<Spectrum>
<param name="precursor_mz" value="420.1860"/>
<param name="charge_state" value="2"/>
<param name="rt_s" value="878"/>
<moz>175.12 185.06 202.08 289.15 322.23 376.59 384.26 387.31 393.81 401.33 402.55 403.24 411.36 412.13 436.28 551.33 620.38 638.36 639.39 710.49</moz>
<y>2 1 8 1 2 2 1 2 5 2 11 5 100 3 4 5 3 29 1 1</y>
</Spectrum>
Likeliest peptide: SNSDNFR, probability 99%
Theoretical neutral mass: 838.3569 Da; Mass error: +0.6 ppm; Explained intensity: 83%; Backbone bonds with an ion: 5 of 6; Measured neutral mass: 838.357 Da
Identified fragments: 411.36 parent-H2O(2+) | 638.36 y5 | 202.08 b2 | 551.33 y4 | 436.28 y3 | 620.38 y5-H2O | 175.12 y1 | 322.23 y2 | 185.06 b2-NH3 | 639.39 y5+i | 289.15 b3

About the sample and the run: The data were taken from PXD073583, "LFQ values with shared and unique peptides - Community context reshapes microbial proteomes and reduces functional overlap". Sample details: medium: YCFA medium. The enzyme used for digestion was trypsin. Precursors were fragmented using CID. The fragment scans are low resolution (about ±0.5 m/z).